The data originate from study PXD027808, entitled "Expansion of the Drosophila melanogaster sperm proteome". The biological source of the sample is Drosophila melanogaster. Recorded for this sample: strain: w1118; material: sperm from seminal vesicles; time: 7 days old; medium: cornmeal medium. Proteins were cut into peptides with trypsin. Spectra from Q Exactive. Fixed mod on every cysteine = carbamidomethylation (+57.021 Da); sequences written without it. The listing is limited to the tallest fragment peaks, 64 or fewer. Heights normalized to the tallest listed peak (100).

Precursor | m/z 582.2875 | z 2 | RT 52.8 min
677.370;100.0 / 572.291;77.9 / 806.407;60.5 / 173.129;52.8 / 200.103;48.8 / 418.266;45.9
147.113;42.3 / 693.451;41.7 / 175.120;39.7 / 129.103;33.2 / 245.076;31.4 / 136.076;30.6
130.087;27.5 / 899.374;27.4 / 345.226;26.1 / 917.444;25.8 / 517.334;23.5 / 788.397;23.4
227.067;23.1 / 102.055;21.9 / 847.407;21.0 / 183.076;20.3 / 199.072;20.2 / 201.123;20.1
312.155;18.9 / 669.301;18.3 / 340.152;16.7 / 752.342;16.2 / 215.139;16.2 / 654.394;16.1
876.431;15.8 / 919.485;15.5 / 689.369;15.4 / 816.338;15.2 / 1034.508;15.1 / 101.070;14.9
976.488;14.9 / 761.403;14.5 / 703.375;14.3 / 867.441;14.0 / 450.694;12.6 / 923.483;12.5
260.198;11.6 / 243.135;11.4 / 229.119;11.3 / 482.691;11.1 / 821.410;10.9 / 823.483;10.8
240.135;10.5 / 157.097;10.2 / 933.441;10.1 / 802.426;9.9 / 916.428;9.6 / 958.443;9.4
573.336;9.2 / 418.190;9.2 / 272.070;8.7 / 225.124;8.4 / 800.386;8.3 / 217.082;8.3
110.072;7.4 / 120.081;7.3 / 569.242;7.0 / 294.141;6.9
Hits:
  EDLECVASIK | 90%
Modified residues: only the fixed ones
Molecular formula: C48H82N12O19S
Calculated mass: 1162.5540 Da
Mass error: +5.5 ppm
Backbone bonds with an ion: 8 of 9
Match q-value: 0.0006
Residues the ladder does not order: A7-S8
Labelled peaks:
y_1: 147.11
y_2: 260.20
y_4: 418.27
y_5: 517.33
y_6: 677.37
y_7: 806.41
y_8: 919.49
y_9: 1034.51
b_2: 245.08
y_1-H2O: 129.10
y_1-NH3: 130.09
y_7-H2O: 788.40
b_2-H2O: 227.07
b_3-H2O: 340.15
a_1: 102.06
a_2: 217.08